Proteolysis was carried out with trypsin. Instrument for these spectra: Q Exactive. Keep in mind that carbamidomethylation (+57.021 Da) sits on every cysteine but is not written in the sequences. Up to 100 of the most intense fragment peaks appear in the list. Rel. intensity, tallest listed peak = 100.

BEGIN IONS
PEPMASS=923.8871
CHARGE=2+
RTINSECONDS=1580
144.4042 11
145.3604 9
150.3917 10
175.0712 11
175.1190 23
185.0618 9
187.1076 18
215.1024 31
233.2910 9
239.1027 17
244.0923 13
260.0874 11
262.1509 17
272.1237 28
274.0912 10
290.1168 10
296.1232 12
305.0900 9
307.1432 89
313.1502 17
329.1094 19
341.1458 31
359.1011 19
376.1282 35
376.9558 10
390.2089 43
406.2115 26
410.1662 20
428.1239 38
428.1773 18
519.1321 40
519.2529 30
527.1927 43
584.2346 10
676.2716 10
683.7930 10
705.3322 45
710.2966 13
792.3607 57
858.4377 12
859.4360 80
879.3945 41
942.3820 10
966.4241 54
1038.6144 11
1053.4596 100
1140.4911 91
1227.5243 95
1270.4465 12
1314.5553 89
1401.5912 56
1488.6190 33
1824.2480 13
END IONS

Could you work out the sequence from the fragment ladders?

The precursor appears at m/z 923.8871 with charge 2+; its neutral mass is 1845.760 Da.

y series, read from the C-terminus, beginning at water plus a proton (19.018):
y1 175.1190: +156.1012 = R
y2 262.1509: +87.0319 = S
y3 390.2089: +128.0580 = Q
y4 519.2529: +129.0440 = E
y5 705.3322: +186.0793 = W
y6 792.3607: +87.0285 = S
y7 879.3945: +87.0338 = S
y8 966.4241: +87.0296 = S
y9 1053.4596: +87.0355 = S
y10 1140.4911: +87.0315 = S
y11 1227.5243: +87.0332 = S
y12 1314.5553: +87.0310 = S
y13 1401.5912: +87.0359 = S
y14 1488.6190: +87.0278 = S
Interval from the last y ion to the full peptide (MH+): 358.15 = an unread stretch

Reading from the N-terminal end, the b series starts at a proton (1.007):
b2 215.1024: +214.0951 = a gap that could be D + V
b3 272.1237: +57.0213 = G

The complement of y 1488.6190 lies 87.03 from b 272.1237: S

These steps get as far as (214.0951 Da)GSSSSSSSSSSWEQSR, leaving the gaps open.

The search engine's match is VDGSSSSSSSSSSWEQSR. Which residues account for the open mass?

214.0951 = VD (calculated 214.095)
The whole peptide comes to 1845.761 Da, against 1845.760 measured.

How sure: 99%
Ions assigned: y1 = 175.12, y2 = 262.15, y3 = 390.21, y4 = 519.25, y5 = 705.33, y6 = 792.36, y7 = 879.39, y8 = 966.42, y9 = 1053.46, y10 = 1140.49, y11 = 1227.52, y12 = 1314.56, y13 = 1401.59, y14 = 1488.62, b2 = 215.10, b3 = 272.12, b4-H2O = 341.15, b5-H2O = 428.18, a2 = 187.11, internal-SS = 175.07, internal-DGS = 260.09